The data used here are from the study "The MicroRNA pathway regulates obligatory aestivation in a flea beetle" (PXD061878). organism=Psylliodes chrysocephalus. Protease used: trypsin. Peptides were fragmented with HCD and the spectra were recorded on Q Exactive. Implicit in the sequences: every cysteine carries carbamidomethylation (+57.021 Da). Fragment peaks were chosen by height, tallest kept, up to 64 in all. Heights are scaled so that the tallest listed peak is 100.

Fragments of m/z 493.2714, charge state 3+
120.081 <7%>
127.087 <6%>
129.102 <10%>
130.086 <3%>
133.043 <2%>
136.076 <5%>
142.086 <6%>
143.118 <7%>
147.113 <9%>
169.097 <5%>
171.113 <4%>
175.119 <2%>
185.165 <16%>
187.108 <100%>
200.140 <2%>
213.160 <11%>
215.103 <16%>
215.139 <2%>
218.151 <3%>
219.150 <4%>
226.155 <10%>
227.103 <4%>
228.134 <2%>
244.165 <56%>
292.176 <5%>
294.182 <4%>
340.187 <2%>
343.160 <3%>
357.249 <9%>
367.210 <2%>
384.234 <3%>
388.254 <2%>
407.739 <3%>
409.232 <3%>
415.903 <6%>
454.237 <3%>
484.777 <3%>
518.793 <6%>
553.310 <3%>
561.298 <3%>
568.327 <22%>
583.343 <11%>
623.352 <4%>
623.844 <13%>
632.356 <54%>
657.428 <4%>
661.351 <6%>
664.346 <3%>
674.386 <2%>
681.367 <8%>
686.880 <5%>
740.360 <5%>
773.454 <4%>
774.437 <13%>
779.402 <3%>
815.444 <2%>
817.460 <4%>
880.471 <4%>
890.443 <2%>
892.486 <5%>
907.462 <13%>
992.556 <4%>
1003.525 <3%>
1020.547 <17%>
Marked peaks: 147.113 -> y1, 244.165 -> y2, 357.249 -> y3, 583.343 -> y5, 292.176 -> y5 2+, 880.471 -> y8, 518.793 -> y9 2+, 568.327 -> y10 2+, 632.356 -> y11 2+, 215.103 -> b2, 343.160 -> b3, 129.102 -> y1-H2O, 130.086 -> y1-NH3, 226.155 -> y2-H2O, 623.352 -> y11-H2O 2+, 623.844 -> y11-NH3 2+, 187.108 -> a2, 169.097 -> PA internal, 200.140 -> VQ-CO internal, 227.103 -> EP internal, 228.134 -> VQ internal, 340.187 -> PEL internal, 384.234 -> QVR internal, 454.237 -> RPAE internal
First choice: DVQVRPAEPELPK - 99%
Modified residues: none; Formula: C65H108N18O21; Calculated monoisotopic mass: 1476.7936 Da; Error: -0.9 ppm; Cleavages seen: 8 of 12; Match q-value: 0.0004; From protein: Cytochrome b5 heme-binding domain-containing protein (PSYICH_LOCUS7240, A0A9P0GAU6); Taxon: Psylliodes chrysocephalus; Neutral mass: 1476.792 Da; Order not fixed by the main ion series: D1-V2, P6-E8, P9-E10